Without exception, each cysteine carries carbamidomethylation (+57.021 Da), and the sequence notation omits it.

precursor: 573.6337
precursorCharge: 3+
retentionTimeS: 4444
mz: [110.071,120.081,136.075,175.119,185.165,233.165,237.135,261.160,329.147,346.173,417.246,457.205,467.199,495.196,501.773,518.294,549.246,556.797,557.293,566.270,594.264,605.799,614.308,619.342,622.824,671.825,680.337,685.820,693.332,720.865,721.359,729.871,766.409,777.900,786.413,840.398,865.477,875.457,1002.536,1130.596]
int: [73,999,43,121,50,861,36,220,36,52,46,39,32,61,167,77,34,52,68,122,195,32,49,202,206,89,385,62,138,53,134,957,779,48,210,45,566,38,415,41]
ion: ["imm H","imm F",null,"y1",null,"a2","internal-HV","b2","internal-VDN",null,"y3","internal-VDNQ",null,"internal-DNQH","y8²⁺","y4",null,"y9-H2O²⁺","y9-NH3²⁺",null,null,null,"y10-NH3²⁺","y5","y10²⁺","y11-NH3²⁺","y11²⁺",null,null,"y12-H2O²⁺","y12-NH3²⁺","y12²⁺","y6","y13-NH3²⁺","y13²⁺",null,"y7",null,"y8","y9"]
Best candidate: FLVDNQHVFTTLER - secure
Molecular formula: C78H119N21O23
Precursor mass error: +0.3 ppm
Matched intensity: 89%
Protein: Inactive heme oxygenase 2 (KIW84_060302, A0A9D4W1Y8)
Position in protein: 124-137
Protein's organism: Pisum sativum

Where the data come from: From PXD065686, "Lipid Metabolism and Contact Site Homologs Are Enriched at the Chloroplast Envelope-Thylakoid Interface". Biological source: Lathyrus oleraceus. The digesting enzyme was trypsin. Source instrument: Orbitrap Eclipse.